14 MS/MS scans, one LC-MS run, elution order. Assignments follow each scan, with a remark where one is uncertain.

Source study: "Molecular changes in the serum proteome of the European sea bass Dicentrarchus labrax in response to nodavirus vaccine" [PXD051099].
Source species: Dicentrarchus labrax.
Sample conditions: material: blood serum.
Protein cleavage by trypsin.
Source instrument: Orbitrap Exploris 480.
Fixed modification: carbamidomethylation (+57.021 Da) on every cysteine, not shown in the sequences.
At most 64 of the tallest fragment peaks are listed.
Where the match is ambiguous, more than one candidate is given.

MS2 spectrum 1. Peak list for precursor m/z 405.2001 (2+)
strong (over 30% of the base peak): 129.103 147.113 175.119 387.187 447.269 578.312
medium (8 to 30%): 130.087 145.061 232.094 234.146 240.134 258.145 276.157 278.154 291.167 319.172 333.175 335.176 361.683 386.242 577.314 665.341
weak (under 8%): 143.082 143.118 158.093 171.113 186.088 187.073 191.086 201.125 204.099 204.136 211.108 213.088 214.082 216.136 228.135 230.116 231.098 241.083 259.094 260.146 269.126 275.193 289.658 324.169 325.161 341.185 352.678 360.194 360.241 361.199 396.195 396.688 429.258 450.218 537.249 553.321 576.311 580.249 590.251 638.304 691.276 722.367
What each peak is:
  129.103 y1-H2O
  130.087 y1-NH3
  145.061 b2
  147.113 y1
  204.099 a3
  214.082 b3-H2O
  232.094 b3
  289.658 y5++
  324.169 y6-H2O++
  333.175 y6++
  352.678 y7-H2O++
  361.683 y7++
  396.195 prec-H2O++
  396.688 prec-NH3++
  429.258 y4-H2O
  447.269 y4
  578.312 y5
  665.341 y6
  722.367 y7
Best match: SGSMSGRK
Match probability: 0.90
Explained intensity: 46%

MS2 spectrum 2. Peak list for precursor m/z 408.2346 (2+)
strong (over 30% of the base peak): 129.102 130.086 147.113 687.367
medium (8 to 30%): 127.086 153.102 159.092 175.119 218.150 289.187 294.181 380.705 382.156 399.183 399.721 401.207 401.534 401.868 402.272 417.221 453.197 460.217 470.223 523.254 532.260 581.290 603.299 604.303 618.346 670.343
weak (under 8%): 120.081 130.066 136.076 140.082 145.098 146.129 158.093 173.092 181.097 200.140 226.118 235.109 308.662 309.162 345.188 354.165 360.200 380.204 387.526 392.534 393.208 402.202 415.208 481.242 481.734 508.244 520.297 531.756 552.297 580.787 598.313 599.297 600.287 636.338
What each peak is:
  129.102 y1-H2O
  130.086 y1-NH3
  147.113 y1
  200.140 y2-H2O
  218.150 y2
  289.187 y3
  399.721 prec-NH3++
  581.290 b6-NH3
  598.313 b6
  670.343 y7-NH3
  687.367 y7
Best match: KTAEPAAK
Match probability: 0.55

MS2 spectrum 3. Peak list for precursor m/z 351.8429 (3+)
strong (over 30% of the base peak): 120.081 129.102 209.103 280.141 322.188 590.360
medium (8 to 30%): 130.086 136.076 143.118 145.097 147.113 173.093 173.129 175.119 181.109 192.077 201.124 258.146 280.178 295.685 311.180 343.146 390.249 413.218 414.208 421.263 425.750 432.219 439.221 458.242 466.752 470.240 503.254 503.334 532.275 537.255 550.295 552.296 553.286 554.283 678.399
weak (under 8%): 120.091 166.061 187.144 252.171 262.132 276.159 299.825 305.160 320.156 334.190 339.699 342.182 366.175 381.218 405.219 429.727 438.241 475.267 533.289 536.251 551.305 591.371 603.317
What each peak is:
  120.081 immonium F
  175.119 y1
  305.160 y2-NH3
  322.188 y2
  339.699 y5++
  381.218 y6-CH4SO++
  413.218 y6++
  421.263 y3
  438.241 y7-CH4SO++
  470.240 y7++
  550.295 y4
  678.399 y5
Best match: GGNM[+15.9949]KEVFR
Match probability: 0.98
Explained intensity: 28%

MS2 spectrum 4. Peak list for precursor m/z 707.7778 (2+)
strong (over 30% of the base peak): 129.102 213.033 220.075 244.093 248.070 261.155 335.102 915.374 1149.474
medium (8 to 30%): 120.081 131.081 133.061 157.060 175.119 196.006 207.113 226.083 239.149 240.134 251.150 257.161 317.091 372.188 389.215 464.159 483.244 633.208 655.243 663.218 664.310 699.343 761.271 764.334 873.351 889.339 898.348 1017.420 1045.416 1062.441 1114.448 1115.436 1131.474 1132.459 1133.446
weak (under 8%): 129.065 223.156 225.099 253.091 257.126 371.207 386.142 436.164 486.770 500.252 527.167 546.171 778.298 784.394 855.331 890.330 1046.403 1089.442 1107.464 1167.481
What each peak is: nothing assigned
Best match: no peptide assigned

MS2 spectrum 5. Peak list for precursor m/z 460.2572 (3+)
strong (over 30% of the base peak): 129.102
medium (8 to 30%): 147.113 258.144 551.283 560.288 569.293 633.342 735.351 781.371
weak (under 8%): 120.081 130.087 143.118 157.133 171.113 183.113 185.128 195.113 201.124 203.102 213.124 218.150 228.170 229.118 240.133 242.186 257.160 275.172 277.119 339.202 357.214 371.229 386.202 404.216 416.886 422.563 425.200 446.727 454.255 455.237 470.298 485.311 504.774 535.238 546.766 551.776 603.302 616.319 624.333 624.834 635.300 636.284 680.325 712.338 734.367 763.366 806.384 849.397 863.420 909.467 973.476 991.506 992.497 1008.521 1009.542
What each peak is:
  129.102 y1-H2O
  130.087 y1-NH3
  147.113 y1
  157.133 a2
  185.128 b2
  201.124 y2-NH3
  218.150 y2
  257.160 y3-H2O
  258.144 y3-NH3
  275.172 y3
  371.229 b4
  422.563 y12+++
  446.727 b8++
  454.255 prec-H2O+++
  470.298 y5-NH3
  504.774 y9++
  624.333 y12-H2O++
  624.834 y12-NH3++
  633.342 y12++
  863.420 y8-NH3
  991.506 b9
Best match: IAVSKMMMVLGAK
Match probability: 0.90
Explained intensity: 55%

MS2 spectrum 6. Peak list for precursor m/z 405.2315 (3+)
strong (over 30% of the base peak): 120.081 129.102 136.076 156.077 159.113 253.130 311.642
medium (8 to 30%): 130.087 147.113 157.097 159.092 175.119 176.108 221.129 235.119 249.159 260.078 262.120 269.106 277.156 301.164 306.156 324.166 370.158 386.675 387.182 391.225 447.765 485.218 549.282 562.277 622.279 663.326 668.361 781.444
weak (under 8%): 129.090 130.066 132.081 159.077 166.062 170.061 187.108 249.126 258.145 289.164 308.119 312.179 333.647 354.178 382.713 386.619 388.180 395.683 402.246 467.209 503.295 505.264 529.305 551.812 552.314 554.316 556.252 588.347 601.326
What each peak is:
  129.102 a2
  136.076 immonium Y
  157.097 b2
  175.119 y1
  312.179 y2
  382.713 y6-NH3++
  391.225 y6++
  447.765 y7++
  529.305 y8++
  554.316 y4
  668.361 y5
  781.444 y6
Best match: GVYILNNKHR
Match probability: 0.95
Explained intensity: 28%

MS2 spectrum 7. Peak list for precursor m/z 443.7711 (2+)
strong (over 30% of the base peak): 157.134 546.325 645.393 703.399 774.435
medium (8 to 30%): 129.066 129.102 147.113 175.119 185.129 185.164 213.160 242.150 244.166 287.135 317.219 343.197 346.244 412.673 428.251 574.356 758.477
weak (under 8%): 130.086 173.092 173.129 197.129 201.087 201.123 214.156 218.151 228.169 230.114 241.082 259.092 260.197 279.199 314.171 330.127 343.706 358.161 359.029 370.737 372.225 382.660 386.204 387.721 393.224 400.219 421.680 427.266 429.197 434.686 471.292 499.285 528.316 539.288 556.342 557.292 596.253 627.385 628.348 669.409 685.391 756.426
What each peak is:
  129.066 b2
  129.102 y1-H2O
  130.086 y1-NH3
  147.113 y1
  157.134 internal AI-CO
  173.129 internal VT-CO
  185.129 internal AI
  185.164 internal IV-CO
  201.123 internal VT
  213.160 internal IV
  214.156 a3
  230.114 internal TQ
  242.150 b3
  260.197 y2
  287.135 internal TQG
  317.219 y3
  370.737 y7-H2O++
  386.204 internal VTQG
  400.219 internal TQGL
  427.266 y4-H2O
  428.251 y4-NH3
  528.316 y5-H2O
  546.325 y5
  627.385 y6-H2O
  645.393 y6
  758.477 y7
Best match: GAIVTQGLK
Match probability: 0.90
Explained intensity: 64%

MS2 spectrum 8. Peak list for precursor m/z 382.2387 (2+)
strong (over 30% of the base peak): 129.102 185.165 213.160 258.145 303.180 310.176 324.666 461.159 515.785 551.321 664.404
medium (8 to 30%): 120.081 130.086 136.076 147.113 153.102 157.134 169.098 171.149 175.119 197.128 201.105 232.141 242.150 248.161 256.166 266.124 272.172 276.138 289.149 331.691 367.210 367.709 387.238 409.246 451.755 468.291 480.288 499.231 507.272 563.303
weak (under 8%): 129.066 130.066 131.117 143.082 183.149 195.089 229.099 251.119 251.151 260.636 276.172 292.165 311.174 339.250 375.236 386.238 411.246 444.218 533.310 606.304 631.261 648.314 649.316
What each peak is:
  129.102 y1-H2O
  130.086 y1-NH3
  136.076 immonium Y
  147.113 y1
  185.165 a2
  213.160 b2
  242.150 internal AAV
  256.166 internal LAA
  292.165 y2-H2O
  310.176 y2
  409.246 y3
  480.288 y4
  551.321 y5
  664.404 y6
Best match: VLAAVYK
Match probability: 0.98
Explained intensity: 45%

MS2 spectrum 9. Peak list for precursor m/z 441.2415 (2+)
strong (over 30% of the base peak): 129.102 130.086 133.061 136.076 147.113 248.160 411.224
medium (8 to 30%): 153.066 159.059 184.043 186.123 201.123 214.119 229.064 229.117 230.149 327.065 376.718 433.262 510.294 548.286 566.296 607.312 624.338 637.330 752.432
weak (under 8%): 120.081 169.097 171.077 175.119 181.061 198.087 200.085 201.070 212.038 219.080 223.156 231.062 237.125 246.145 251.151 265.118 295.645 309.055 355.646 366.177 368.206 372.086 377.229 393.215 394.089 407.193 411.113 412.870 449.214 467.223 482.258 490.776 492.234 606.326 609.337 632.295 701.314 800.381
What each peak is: nothing assigned
Best match: no confident match

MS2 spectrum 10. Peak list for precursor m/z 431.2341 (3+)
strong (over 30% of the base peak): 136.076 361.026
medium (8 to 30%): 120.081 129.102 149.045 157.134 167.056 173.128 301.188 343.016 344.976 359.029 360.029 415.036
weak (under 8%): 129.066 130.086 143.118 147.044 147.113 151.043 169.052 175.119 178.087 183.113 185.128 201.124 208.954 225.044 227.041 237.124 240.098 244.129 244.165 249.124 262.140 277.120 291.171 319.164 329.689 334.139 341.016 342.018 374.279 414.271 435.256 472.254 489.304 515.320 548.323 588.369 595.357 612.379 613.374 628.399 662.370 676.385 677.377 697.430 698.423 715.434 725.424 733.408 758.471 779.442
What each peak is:
  120.081 immonium F
  129.102 y1-H2O
  130.086 y1-NH3
  147.113 y1
  240.098 b2-H2O
  374.279 y3
  435.256 y8-H2O++
  489.304 y4
  588.369 y5
  758.471 y7
Best match: EQFEGIVDKVK
Match probability: 0.75

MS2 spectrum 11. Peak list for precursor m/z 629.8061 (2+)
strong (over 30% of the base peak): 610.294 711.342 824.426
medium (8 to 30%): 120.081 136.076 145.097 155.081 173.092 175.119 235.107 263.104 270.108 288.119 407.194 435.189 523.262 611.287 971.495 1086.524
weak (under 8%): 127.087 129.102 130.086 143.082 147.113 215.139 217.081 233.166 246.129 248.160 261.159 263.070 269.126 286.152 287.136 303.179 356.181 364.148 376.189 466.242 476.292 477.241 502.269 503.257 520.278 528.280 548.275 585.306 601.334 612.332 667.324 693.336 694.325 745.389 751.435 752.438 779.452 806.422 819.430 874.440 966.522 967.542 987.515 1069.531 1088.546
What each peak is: nothing assigned
Best match: unidentified

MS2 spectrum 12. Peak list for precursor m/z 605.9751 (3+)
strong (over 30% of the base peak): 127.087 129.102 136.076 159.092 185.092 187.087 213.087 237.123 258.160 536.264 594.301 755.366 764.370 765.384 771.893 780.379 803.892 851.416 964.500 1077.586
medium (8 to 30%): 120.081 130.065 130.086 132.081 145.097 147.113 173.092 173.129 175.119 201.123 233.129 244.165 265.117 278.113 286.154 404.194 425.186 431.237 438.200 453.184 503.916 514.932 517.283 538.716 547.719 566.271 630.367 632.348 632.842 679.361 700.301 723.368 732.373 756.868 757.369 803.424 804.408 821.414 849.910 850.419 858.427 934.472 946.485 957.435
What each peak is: nothing assigned
Best match: no peptide assigned

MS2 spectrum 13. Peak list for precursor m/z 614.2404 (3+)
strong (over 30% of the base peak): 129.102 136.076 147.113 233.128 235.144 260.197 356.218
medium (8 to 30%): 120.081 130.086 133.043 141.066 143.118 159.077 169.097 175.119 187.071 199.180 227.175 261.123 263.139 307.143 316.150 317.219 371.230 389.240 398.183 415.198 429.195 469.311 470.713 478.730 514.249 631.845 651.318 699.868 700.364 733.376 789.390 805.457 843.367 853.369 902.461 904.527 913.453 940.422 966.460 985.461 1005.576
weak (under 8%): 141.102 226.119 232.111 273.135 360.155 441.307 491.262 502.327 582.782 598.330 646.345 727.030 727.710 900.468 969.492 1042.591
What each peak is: nothing assigned
Best match: no confident match

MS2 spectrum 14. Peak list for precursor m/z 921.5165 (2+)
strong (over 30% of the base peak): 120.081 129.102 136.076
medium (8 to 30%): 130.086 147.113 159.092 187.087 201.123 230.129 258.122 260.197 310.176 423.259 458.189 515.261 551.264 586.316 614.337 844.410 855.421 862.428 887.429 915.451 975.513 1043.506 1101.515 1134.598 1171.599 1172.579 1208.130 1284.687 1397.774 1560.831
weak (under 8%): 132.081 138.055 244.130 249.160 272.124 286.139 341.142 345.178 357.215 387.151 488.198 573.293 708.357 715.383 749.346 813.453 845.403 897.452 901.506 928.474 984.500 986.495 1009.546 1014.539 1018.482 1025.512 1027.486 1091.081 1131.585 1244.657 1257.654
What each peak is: nothing assigned
Best match: no reliable match